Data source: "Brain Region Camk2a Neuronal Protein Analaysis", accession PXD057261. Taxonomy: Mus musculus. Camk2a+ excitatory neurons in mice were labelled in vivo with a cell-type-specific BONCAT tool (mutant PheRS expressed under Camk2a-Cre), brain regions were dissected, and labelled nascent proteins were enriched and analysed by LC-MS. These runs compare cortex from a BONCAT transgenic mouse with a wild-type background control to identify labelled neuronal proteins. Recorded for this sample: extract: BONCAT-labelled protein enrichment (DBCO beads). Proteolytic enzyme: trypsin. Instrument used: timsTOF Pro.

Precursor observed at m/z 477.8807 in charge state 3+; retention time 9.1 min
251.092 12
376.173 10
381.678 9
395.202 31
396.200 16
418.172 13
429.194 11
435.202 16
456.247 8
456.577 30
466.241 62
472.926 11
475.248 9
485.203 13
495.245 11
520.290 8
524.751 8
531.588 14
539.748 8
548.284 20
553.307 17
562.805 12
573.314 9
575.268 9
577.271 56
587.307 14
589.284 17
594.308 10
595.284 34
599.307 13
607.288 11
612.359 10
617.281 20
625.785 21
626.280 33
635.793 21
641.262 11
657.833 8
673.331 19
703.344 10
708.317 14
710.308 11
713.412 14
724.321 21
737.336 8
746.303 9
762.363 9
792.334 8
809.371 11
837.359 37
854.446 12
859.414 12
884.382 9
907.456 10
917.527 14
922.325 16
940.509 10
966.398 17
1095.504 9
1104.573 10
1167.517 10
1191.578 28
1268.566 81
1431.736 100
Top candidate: YDRIC[Carbamidomethyl]EEAYGR (99%)
Modified residues: carbamidomethylation on C5 | Chemical formula: C60H90N18O21S | Backbone bonds with an ion: 8 of 10 | Protein: 2-oxoglutarate dehydrogenase-like, mitochondrial (Ogdhl, E9Q7L0) | Species: Mus musculus | Order not fixed by the main ion series: Y9-R11
Fragment assignments:
395.202  y3
466.241  y4
595.284  y5
724.321  y6
577.271  y9^2+
1268.566  y10
435.202  b3
548.284  b4
708.317  b5
837.359  b6
966.398  b7
625.785  y10-H2O^2+
626.280  y10-NH3^2+
418.172  b3-NH3
520.290  a4